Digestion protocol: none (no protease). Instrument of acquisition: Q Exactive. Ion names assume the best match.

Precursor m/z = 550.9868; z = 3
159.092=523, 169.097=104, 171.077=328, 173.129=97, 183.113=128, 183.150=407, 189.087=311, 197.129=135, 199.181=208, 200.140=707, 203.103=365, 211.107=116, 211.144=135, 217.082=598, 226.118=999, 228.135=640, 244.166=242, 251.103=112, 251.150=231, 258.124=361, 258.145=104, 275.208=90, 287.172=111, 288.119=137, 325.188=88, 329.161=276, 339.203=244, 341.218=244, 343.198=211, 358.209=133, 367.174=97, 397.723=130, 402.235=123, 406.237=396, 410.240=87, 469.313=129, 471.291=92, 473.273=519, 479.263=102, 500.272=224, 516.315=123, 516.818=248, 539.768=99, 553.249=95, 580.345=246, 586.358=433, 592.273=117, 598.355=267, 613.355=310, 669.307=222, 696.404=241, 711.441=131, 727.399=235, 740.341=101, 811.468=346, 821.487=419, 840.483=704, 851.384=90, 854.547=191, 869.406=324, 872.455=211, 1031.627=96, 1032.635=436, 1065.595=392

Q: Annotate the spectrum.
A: 200.140 = a2, 840.483 = b7, 228.135 = b2, 473.273 = y5, 586.358 = y6, 406.237 = y8²⁺, 1065.595 = b9, 811.468 = y8, 598.355 = b5, 580.345 = b5-H2O, 341.218 = b3, 339.203 = PQI internal, 244.166 = y2, 696.404 = y7-H2O, 500.272 = KELE internal, 343.198 = IASA internal, 358.209 = ASAK internal, 711.441 = b6, 397.723 = y8-NH3²⁺, 469.313 = b4, 402.235 = y4, 211.107 = b2-NH3, 287.172 = SAK internal, 410.240 = PQIA internal

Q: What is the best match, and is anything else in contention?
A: INLKELEPQIASAKP, probability 99%